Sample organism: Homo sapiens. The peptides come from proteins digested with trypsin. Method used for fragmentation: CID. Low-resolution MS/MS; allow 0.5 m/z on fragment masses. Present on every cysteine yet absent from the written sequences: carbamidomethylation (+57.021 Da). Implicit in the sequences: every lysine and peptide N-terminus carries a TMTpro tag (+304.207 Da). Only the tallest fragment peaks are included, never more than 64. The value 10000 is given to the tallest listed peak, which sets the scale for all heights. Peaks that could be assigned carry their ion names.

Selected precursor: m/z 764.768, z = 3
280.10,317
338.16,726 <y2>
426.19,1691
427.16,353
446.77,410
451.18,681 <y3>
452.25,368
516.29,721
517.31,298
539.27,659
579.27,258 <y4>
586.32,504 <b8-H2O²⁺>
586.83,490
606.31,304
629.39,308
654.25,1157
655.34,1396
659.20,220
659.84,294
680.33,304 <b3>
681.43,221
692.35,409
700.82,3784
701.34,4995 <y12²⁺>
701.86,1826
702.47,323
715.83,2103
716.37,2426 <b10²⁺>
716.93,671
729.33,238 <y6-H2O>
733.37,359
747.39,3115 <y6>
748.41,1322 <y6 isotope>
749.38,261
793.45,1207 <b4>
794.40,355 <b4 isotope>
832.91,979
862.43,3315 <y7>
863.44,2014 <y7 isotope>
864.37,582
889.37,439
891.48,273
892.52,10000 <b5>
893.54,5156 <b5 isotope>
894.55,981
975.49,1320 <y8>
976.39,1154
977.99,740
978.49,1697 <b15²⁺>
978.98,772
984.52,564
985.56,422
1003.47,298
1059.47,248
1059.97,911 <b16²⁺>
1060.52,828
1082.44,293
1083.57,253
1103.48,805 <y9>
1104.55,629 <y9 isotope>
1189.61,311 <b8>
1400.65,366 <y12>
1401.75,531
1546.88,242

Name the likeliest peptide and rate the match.
* FLDLVPSLQLDPAQIYR (0.99)